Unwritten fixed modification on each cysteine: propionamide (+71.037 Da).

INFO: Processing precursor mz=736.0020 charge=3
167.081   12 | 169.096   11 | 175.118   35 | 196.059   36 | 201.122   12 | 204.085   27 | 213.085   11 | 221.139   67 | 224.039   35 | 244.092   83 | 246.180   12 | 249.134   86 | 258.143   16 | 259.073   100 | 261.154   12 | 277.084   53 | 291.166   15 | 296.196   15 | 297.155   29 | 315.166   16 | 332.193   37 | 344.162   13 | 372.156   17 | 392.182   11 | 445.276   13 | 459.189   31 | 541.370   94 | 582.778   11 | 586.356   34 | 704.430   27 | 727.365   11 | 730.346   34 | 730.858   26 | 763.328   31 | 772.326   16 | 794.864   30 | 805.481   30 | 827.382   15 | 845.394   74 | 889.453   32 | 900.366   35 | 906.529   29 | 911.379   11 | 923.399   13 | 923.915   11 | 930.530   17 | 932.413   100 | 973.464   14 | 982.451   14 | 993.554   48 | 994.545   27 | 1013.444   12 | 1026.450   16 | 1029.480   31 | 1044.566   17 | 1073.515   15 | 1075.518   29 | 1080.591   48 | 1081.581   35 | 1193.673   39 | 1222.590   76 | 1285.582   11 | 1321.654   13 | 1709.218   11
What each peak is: y15++ = 932.413 | b3 = 244.092 | y14++ = 845.394 | y12++ = 730.346 | y6 = 763.328 | y13++ = 794.864 | y2-H2O = 258.143 | y8 = 973.464 | y15-H2O++ = 923.399 | y15-NH3++ = 923.915
Candidate sequences:
1. GDAVCTESGWRPLPSCEEK, probability 90%
PTMs: only the fixed ones; Elemental formula: C92H144N26O33S2; Calculated monoisotopic mass: 2204.9831 Da; Precursor error: +0.5 ppm; Cleavages seen: 7 of 18; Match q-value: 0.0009; Protein match: Complement factor H (CFH, P08603); Location: 247-265; Organism: Homo sapiens; Residues the ladder does not order: G1-A3, S8-R11, P12-L13, P14-K19
Looks chimeric with: EM[Oxidation]LSSTTYPVVVK (2+), giving y2 = 246.180 | b2 = 277.084 | y5 = 541.370 | y6 = 704.430 | y7 = 805.481 | y8 = 906.529 | y9 = 993.554 | y10 = 1080.591 | y11 = 1193.673

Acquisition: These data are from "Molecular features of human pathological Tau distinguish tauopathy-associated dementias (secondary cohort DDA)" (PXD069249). This one is from Homo sapiens. Sample details: material: brain tissue, Brodmann area 39; extract: sarkosyl-insoluble fraction; clinical group: corticobasal degeneration. Cleaved with trypsin. Spectra were acquired by HCD fragmentation; the instrument was Q Exactive HF.